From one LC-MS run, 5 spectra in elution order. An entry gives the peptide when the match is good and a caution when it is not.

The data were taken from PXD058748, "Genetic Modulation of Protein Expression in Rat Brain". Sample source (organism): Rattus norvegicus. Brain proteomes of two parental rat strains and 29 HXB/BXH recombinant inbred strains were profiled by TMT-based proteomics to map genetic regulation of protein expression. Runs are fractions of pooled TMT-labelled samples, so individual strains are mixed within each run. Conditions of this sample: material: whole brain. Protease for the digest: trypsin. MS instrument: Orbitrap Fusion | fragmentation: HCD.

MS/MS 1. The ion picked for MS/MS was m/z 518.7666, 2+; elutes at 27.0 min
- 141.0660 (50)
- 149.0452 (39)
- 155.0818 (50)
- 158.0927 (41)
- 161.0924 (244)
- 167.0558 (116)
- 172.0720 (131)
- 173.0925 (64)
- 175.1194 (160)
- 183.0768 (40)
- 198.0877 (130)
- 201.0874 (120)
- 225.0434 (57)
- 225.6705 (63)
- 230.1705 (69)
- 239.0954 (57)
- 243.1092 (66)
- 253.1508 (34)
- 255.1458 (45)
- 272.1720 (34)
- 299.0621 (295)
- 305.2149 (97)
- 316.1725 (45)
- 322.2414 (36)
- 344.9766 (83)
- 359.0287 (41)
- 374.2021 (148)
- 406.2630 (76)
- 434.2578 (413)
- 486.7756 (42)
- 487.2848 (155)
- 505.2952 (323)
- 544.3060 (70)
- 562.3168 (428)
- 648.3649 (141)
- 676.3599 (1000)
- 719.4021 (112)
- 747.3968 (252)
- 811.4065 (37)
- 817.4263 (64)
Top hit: [TMTpro]-EAGNAEAA (confidence 0.80)
Matched peaks: 161.0924: y2 | 434.2578: b1 | 505.2952: b2 | 562.3168: b3 | 676.3599: b4 | 747.3968: b5 | 487.2848: b2-H2O | 544.3060: b3-H2O | 406.2630: a1 | 648.3649: a4 | 719.4021: a5 | 172.0720: GN internal | 173.0925: AE-CO internal | 183.0768: AE-H2O internal | 201.0874: AE internal | 243.1092: AGN internal | 305.2149: cleaved tag

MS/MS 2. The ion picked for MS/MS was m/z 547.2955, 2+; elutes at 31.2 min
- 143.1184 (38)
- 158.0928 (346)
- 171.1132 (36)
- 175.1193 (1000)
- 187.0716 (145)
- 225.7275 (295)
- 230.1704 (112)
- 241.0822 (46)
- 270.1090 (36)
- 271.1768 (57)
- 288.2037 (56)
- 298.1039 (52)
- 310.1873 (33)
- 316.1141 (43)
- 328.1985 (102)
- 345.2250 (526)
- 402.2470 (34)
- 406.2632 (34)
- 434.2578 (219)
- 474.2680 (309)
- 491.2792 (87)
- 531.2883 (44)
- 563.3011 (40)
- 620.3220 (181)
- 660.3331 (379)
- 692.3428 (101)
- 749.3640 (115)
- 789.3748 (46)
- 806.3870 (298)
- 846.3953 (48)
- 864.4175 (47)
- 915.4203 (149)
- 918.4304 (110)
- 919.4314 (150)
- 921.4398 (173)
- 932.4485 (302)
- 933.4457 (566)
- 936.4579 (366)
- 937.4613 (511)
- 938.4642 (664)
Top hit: [TMTpro]-EGEEGLR (confidence 0.90)
Error: +2.6 ppm | Explained intensity: 51%
Matched peaks: 175.1193: y1 | 288.2037: y2 | 345.2250: y3 | 474.2680: y4 | 660.3331: y6 | 434.2578: b1 | 491.2792: b2 | 620.3220: b3 | 749.3640: b4 | 806.3870: b5 | 158.0928: y1-NH3 | 271.1768: y2-NH3 | 328.1985: y3-NH3 | 406.2632: a1 | 143.1184: GL-CO internal | 171.1132: GL internal | 187.0716: GE internal | 298.1039: GEE-H2O internal | 316.1141: GEE internal

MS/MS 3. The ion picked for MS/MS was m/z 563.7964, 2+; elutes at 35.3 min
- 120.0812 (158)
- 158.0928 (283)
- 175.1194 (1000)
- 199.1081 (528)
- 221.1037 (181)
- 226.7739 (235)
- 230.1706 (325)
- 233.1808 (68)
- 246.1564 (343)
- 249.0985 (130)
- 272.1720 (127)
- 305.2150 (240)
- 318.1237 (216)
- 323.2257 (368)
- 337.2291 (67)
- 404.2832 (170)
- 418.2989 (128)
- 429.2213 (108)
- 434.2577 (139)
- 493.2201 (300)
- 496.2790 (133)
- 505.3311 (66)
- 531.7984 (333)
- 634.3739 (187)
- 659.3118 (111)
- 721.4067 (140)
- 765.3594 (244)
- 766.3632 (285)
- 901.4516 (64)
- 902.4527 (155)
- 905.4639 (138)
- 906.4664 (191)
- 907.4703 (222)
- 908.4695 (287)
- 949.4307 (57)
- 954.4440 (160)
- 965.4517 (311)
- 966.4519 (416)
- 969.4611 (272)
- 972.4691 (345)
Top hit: [TMTpro]-LSESAC[Carbamidomethyl]R (confidence 0.80)
Matched peaks: 175.1194: y1 | 493.2201: y4 | 418.2989: b1 | 505.3311: b2 | 634.3739: b3 | 721.4067: b4 | 158.0928: y1-NH3 | 318.1237: y2-NH3 | 305.2150: cleaved tag

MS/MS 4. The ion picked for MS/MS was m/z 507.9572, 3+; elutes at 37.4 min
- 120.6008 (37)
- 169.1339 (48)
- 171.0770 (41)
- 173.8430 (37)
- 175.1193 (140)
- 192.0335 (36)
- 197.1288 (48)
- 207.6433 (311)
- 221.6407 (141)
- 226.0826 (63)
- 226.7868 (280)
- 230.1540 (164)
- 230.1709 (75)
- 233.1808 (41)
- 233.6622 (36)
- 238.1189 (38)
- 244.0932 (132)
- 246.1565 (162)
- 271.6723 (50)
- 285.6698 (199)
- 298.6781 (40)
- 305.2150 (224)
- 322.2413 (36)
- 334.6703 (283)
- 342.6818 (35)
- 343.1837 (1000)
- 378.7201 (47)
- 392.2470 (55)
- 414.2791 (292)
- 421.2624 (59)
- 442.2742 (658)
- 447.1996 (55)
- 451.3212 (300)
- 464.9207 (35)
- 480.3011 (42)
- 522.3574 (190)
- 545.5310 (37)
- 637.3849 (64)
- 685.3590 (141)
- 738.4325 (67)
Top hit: [TMTpro]-HQDVTDAK[TMTpro] (confidence 0.95)
Error: +3.5 ppm | Explained intensity: 64%
Matched peaks: 451.3212: y1 | 522.3574: y2 | 637.3849: y3 | 738.4325: y4 | 442.2742: b1 | 221.6407: b1^2 | 285.6698: b2^2 | 685.3590: b3 | 343.1837: b3^2 | 334.6703: b3-NH3^2 | 414.2791: a1 | 244.0932: QD internal | 305.2150: cleaved tag

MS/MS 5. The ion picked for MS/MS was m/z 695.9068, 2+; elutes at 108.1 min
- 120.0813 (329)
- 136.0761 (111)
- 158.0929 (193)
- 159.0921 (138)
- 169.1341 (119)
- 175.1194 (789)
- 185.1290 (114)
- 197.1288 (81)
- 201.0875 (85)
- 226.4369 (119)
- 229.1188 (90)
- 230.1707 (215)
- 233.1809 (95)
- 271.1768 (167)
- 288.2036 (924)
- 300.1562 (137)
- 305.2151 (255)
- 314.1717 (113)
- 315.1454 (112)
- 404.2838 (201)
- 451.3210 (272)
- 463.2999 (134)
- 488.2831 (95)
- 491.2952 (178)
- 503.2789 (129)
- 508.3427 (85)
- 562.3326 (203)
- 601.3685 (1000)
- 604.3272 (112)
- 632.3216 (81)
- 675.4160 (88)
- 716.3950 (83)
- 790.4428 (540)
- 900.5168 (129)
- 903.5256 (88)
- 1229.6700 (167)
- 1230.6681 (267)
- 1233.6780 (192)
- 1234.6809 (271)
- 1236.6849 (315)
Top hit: [TMTpro]-GLEWIAEIR (confidence 0.55)
Matched peaks: 175.1194: y1 | 288.2036: y2 | 488.2831: y4 | 601.3685: y5 | 790.4428: b4 | 903.5256: b5 | 158.0929: y1-NH3 | 271.1768: y2-NH3 | 185.1290: IA internal | 201.0875: AE internal | 314.1717: IAE internal | 159.0921: immonium W | 305.2151: cleaved tag